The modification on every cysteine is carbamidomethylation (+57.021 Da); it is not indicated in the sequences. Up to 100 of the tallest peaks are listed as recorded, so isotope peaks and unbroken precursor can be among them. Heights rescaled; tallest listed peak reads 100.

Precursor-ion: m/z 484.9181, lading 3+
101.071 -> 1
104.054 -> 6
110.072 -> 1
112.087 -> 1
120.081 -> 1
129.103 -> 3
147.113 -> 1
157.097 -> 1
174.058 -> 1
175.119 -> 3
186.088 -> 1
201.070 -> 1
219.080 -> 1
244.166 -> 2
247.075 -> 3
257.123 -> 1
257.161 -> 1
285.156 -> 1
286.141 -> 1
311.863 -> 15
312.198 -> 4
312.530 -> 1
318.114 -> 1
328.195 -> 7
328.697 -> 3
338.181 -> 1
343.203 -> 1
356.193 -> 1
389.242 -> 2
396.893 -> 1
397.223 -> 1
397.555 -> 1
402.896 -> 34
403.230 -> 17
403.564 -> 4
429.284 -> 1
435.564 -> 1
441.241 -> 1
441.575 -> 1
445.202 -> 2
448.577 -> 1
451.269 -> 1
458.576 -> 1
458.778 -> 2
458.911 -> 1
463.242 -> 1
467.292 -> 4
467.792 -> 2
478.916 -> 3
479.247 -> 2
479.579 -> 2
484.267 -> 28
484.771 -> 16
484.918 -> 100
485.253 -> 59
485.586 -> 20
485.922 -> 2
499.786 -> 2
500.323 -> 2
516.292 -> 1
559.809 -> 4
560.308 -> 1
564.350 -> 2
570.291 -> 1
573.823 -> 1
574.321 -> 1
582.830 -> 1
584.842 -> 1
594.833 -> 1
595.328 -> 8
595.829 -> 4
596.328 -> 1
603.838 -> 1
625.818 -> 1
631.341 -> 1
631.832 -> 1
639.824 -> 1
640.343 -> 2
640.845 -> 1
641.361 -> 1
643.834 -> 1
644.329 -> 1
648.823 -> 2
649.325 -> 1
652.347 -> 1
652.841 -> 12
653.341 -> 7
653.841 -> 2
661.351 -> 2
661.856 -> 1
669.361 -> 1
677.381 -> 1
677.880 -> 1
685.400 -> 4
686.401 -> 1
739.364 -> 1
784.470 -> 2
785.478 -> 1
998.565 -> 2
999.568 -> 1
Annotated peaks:
175.119	y1
338.181	y2
451.269	y3
564.350	y4
389.242	y6 2+
467.292	y7 2+
603.838	y10 2+
402.896	y10 3+
661.351	y11 2+
441.241	y11 3+
247.075	b2
318.114	b3
445.202	b8 2+
639.824	b11 2+
458.778	y7-NH3 2+
516.292	y8-NH3 2+
559.809	y9-NH3 2+
594.833	y10-H2O 2+
595.328	y10-NH3 2+
652.347	y11-H2O 2+
652.841	y11-NH3 2+
219.080	a2
478.916	p-H2O 3+
484.918	p 3+
104.054	imm M
112.087	imm R-NH3
403.230	y10 3+ iso1
403.564	y10 3+ iso2
441.575	y11 3+ iso1
467.792	y7 2+ iso1
479.247	p-H2O 3+ iso1
479.579	p-H2O 3+ iso2
485.253	p 3+ iso1
485.586	p 3+ iso2
485.922	p 3+ iso3
560.308	y9-NH3 2+ iso1
595.829	y10-NH3 2+ iso1
596.328	y10-NH3 2+ iso2
653.341	y11-NH3 2+ iso1
653.841	y11-NH3 2+ iso2
661.856	y11 2+ iso1
Proposed peptides:
1. MDASDRGRLLYR (0.99)
PTMs: none
Theoretical neutral mass: 1451.7303 Da
Precursor mass error: +1.5 ppm
Share of listed intensity explained: 70%
Protein match: Aldehyde dehydrogenase, mitochondrial (Aldh2, P47738)
Location: 98-109
Precursor neutral mass: 1451.732 Da
Order not shown by the fragments: S4-D5, G7-R8
Looks chimeric with: VGQAVDVVGQAGKPK (3+), giving y1 147.113, b2 157.097, y2 244.166, b3 285.156, b4 356.193, y4 429.284, y5 500.323, b6 570.291, b7 669.361, y7 685.400, y8 784.470, y10 998.565

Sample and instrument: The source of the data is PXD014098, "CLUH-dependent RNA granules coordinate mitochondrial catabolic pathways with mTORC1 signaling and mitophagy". The sample material stems from Mus musculus. Proteins extracted in 4% SDS, acetone precipitated, reduced/alkylated, LysC/trypsin digested, SDB-RPS StageTip desalted; Easy nLC 1000 with 50 cm C18 column, 240 min gradient, Q Exactive Plus DDA top10 HCD; MaxQuant LFQ. The sample: material: primary hepatocytes; genotype: liver-specific Cluh knockout. Peptides were generated by digestion with trypsin. Dissociation method: HCD.